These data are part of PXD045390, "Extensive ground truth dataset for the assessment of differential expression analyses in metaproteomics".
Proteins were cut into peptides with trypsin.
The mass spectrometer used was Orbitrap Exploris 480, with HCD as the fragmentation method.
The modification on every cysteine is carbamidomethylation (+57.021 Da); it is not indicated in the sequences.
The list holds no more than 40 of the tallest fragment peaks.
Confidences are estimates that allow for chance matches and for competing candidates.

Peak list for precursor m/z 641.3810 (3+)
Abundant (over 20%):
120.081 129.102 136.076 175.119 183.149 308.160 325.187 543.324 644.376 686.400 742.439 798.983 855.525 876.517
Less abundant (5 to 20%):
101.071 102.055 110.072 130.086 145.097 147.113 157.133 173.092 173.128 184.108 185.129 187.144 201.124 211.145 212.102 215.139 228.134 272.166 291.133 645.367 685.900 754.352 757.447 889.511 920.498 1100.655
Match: NPILINRPFVITPLGTR isolated at M+1
Probability: 0.60
Close rivals: DPILINRPFVITPIGTR 0.15; DPILINRPFVITPLGTR 0.15
Neutral mass: 1921.121 Da (M+1 peak)
Assignments, taking the likeliest candidate: 798.983 = y14(2+); 120.081 = imm(F); 742.439 = y13(2+); 325.187 = b3; 855.525 = y15(2+); 543.324 = y5; 175.119 = y1; 308.160 = b3-17; 183.149 = int. PI-28; 686.400 = y12(2+) 13C; 644.376 = y6; 212.102 = b2; 211.145 = int. PI; 685.900 = y12(2+); 184.108 = a2; 757.447 = y7; 228.134 = int. IN; 272.166 = y5(2+); 187.144 = int. IT-28; 1100.655 = y10; 215.139 = int. IT